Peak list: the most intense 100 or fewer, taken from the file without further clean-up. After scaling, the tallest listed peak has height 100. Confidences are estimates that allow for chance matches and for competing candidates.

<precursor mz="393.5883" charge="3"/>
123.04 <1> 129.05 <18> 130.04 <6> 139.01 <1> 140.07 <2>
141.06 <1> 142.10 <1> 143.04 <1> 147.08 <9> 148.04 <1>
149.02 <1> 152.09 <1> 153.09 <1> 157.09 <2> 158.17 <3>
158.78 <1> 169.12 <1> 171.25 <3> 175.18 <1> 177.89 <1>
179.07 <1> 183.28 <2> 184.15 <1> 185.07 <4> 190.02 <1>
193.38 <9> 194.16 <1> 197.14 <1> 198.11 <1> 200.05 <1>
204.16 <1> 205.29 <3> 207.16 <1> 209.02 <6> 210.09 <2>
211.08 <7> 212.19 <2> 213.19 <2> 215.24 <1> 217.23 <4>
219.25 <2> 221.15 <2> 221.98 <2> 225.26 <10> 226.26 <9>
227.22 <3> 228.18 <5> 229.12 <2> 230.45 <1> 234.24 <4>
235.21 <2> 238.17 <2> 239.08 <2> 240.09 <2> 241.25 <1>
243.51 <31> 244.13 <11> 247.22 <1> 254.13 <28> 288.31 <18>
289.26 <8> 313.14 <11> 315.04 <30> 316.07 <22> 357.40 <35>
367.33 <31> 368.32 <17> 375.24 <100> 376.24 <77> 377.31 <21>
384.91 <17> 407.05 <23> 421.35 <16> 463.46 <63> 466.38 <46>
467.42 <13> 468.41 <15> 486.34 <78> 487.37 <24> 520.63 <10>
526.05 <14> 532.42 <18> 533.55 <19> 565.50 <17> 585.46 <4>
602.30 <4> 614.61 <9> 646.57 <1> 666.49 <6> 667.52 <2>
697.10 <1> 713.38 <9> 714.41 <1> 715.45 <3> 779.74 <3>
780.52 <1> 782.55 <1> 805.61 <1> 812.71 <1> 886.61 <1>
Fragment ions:
486.34	y4
463.46	y8^2
466.38	b4
357.40	y6^2
367.33	b3
254.13	b2
487.37	y4 iso1
407.05	y7^2
565.50	b5
468.41	y4-H2O
467.42	b4 iso1
520.63	y9^2
147.08	y1
713.38	y6
714.41	y6 iso1
Best match: (+26)-LNLVVKPLEK
Confidence: 0.90
PTMs: an acetaldehyde adduct on the N-terminus | Intensity explained: 39% | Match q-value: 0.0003 | Taxon: Homo sapiens | Precursor neutral mass: 1177.743 Da | Residues whose order the peaks leave open: P7-E9

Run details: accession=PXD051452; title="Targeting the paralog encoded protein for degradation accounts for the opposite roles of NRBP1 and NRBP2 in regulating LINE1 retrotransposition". Sample from Homo sapiens. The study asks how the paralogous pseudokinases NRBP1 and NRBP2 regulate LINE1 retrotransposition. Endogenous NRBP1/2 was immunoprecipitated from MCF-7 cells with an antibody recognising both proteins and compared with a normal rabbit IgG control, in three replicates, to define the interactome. Recorded for this sample: strain: MCF-7; material: cells; extract: immunoprecipitate, in-gel trypsin digest. Protein cleavage by trypsin. The fragment scans are low resolution (about ±0.5 m/z).